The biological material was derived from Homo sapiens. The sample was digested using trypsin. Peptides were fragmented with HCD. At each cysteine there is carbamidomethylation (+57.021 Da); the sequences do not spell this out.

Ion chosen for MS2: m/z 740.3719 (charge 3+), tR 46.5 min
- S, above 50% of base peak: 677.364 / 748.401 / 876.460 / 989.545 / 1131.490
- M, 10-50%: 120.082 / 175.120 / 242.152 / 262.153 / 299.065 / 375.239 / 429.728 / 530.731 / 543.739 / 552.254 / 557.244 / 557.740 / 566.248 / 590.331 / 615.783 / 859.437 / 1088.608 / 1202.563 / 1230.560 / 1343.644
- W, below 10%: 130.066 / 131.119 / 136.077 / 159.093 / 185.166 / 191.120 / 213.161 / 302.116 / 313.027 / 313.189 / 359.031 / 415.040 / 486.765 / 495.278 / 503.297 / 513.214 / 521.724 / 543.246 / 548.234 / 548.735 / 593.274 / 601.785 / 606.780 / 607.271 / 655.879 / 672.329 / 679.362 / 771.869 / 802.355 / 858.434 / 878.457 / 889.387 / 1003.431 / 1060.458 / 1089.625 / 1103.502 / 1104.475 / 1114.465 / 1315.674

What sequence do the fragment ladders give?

Converting the precursor at m/z 740.3719 (3+) to neutral mass gives 2218.094 Da.

Reading from the C-terminal end, the y series starts at water plus a proton (19.018):
y1 175.120: +156.102 = R
y2 262.153: +87.033 = S
y3 375.239: +113.086 = L/I
y4 503.297: +128.058 = Q
y5 590.331: +87.034 = S
y6 677.364: +87.033 = S
y7 748.401: +71.037 = A
y8 876.460: +128.059 = Q
y9 989.545: +113.085 = L/I
y10 1088.608: +99.063 = V
Final y -> MH+: 1130.49 = residues left unassigned

b series, read from the N-terminus, beginning at a proton (1.007):
b? 802.355: +801.348 = residues left unassigned
b? 889.387: +87.032 = S
b? 1003.431: +114.044 = N
b? 1060.458: +57.027 = G
b? 1131.490: +71.032 = A
b? 1230.560: +99.070 = V
b? 1343.644: +113.084 = L/I

Combined: [801.348 Da]SNGAVLQASSQLSR. These steps give only the mass of each gap. Any L could be I.

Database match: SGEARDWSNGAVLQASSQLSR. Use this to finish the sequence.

801.348 = SGEARDW (calculated 801.341)
Total: 2218.073 Da calculated, 2218.094 Da from the precursor.

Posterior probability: 0.99
Peak assignments: 175.120 = y1, 262.153 = y2, 375.239 = y3, 503.297 = y4, 590.331 = y5, 677.364 = y6, 748.401 = y7, 876.460 = y8, 989.545 = y9, 495.278 = y9++, 1088.608 = y10, 802.355 = b7, 889.387 = b8, 1003.431 = b9, 1060.458 = b10, 530.731 = b10++, 1131.490 = b11, 566.248 = b11++, 1230.560 = b12, 615.783 = b12++, 1343.644 = b13, 672.329 = b13++, 771.869 = b15++, 859.437 = y8-NH3, 429.728 = y8-H2O++, 486.765 = y9-NH3++, 521.724 = b10-H2O++, 1114.465 = b11-NH3, 557.244 = b11-H2O++, 557.740 = b11-NH3++, 606.780 = b12-H2O++, 607.271 = b12-NH3++, 1103.502 = a11, 1202.563 = a12, 185.166 = internal-VL-CO, 213.161 = internal-VL, 242.152 = internal-LQ, 302.116 = internal-DW, 313.189 = internal-LQA, 159.093 = immonium W